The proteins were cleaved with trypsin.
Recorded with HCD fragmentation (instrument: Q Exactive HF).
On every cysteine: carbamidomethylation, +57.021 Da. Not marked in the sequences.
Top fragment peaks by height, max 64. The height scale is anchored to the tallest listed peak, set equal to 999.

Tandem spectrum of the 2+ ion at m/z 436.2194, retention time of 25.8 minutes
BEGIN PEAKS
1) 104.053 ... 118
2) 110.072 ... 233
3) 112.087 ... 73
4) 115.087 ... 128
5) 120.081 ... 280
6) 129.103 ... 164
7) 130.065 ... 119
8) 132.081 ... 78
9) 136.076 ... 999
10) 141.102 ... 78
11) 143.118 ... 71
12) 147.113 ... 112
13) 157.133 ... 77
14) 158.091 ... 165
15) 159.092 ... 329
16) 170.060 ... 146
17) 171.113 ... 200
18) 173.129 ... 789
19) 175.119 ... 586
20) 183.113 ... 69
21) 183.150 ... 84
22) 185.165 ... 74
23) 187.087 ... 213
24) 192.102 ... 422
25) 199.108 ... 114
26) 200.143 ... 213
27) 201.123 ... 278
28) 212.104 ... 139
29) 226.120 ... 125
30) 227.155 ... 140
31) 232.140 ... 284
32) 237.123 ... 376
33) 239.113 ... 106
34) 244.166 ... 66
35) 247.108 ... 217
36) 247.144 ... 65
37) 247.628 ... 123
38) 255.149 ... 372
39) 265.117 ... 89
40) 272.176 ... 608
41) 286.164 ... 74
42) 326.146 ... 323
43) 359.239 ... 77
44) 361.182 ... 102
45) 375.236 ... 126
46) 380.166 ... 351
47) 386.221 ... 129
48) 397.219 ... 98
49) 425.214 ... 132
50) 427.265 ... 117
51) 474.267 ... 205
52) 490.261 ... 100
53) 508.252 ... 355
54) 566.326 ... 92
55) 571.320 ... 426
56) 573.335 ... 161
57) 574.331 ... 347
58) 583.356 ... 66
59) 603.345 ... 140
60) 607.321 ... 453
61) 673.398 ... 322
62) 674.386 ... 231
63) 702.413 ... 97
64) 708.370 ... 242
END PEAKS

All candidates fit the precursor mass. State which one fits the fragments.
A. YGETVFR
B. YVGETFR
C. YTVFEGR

Candidate C: YTVFEGR.

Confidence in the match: 99%
Marked peaks: 175.119 [y1], 232.140 [y2], 361.182 [y3], 508.252 [y4], 607.321 [y5], 708.370 [y6], 265.117 [b2], 158.091 [y1-NH3], 247.108 [b2-H2O], 237.123 [a2], 112.087 [imm. R-NH3], 120.081 [imm. F], 136.076 [imm. Y]
Further peaks fit a co-eluting peptide: TPTVDALR [z=2] - 199.108 [b2], 359.239 [y3], 474.267 [y4], 573.335 [y5], 674.386 [y6]